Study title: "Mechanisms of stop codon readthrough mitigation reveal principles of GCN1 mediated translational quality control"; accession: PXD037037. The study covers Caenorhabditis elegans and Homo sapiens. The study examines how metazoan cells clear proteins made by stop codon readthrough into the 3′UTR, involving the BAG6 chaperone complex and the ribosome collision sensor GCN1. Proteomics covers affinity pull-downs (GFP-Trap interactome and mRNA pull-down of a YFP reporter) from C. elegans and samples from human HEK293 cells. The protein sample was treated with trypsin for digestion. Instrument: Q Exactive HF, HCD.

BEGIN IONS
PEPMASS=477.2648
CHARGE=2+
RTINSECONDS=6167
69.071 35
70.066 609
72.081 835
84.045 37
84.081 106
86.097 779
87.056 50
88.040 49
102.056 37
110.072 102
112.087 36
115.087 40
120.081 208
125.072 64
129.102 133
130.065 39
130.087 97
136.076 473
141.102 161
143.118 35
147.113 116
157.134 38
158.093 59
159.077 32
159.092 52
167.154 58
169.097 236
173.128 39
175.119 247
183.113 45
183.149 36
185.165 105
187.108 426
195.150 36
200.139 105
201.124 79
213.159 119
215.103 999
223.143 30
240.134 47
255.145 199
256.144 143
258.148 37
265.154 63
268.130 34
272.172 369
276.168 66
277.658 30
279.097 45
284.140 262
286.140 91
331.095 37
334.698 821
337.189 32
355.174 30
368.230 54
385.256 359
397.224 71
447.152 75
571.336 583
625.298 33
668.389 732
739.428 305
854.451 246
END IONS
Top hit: VDAPWLPR 0.99
Mods: none; Molecular formula: C45H68N12O11; Calculated monoisotopic mass: 952.5131 Da; Precursor mass error: +2.1 ppm; Share of listed intensity explained: 77%; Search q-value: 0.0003; Taxon: Caenorhabditis elegans; Measured neutral mass: 952.515 Da; Residues the ladder does not order: none
Peaks accounted for: 175.119 (y(1) +R); 272.172 (y(2) +P); 385.256 (y(3) +L); 571.336 (y(4) +W); 668.389 (y(5) +P); 334.698 (y(5)++); 739.428 (y(6) +A); 854.451 (y(7) +D); 215.103 (b(2) +VD); 286.140 (b(3) +A); 158.093 (y(1)-NH3); 255.145 (y(2)-NH3); 368.230 (y(3)-NH3); 277.658 (y(4)-NH3++); 268.130 (b(3)-H2O); 187.108 (a(2)); 258.148 (a(3)); 141.102 (internal AP-CO); 169.097 (internal AP); 256.144 (internal PW-CO); 284.140 (internal PW); 355.174 (internal APW); 397.224 (internal PWL); 70.066 (immonium P); 72.081 (immonium V); 86.097 (immonium L/I); 88.040 (immonium D); 112.087 (immonium R-NH3); 159.092 (immonium W)